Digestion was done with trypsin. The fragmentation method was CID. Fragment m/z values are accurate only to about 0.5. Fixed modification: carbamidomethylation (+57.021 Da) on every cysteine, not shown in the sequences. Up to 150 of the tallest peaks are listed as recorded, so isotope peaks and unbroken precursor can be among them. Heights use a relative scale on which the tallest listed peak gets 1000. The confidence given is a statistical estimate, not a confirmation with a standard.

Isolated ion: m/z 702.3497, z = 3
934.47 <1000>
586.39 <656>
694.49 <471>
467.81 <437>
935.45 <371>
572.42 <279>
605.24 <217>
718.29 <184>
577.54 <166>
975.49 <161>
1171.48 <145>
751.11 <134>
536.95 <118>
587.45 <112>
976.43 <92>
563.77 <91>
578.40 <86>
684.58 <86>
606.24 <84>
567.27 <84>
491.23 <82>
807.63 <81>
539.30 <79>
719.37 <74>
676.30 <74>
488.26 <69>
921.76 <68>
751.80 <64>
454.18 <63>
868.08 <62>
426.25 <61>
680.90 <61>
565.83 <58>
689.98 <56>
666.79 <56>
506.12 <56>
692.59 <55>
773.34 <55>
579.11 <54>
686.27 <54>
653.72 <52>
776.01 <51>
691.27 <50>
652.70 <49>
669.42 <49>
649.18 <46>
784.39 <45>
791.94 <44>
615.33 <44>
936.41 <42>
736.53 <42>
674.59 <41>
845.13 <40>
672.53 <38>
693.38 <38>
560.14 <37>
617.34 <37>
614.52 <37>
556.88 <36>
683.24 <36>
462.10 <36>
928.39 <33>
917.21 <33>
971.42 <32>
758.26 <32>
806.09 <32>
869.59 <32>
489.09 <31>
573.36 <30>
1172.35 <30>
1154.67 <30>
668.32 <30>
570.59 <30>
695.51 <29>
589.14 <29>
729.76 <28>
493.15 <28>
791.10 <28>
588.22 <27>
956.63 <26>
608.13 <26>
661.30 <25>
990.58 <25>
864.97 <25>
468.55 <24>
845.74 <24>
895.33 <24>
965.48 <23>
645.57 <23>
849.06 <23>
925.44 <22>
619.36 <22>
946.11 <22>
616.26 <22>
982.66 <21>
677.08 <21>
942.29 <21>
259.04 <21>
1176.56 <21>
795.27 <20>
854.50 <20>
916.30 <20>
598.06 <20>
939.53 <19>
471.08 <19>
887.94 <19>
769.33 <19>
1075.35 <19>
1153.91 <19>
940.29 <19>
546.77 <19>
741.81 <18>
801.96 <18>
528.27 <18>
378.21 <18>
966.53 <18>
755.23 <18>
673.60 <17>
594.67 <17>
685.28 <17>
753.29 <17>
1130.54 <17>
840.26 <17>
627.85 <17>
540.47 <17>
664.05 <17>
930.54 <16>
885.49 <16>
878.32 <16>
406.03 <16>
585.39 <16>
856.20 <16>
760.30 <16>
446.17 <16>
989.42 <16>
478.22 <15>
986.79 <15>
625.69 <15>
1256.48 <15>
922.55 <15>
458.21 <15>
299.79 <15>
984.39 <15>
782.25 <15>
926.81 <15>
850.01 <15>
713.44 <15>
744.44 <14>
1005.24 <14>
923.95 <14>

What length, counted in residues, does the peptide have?
Its length is 17 residues.

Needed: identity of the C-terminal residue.
Arginine, i.e. R.

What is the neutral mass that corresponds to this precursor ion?
The calculation (m/z − 1.00728) × 3 returns 2104.027 Da.

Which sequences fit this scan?
VDYLNLPCPVPYEEIQR
Match probability: 0.99
Other contenders: none

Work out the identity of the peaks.
934.47 [y7] | 586.39 [b10(2+)] | 694.49 [y11(2+)] | 467.81 [y7(2+)] | 935.45 [y7 isotope] | 605.24 [b5] | 718.29 [b6] | 577.54 [b10-H2O(2+)] | 975.49 [b8] | 1171.48 [b10] | 751.11 [y12(2+)] | 536.95 [b9(2+)] | 976.43 [b8 isotope] | 606.24 [b5 isotope] | 491.23 [b4] | 807.63 [y13(2+)] | 719.37 [b6 isotope] | 565.83 [y9(2+)] | 1172.35 [b10 isotope]

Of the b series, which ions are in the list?
b4, b5, b6, b8, b9 and b10.

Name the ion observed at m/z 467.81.
What appears at m/z 467.81 is y7(2+), namely the last 7 residues (PYEEIQR), charge 2+.

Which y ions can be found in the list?
y7, y9, y11, y12 and y13.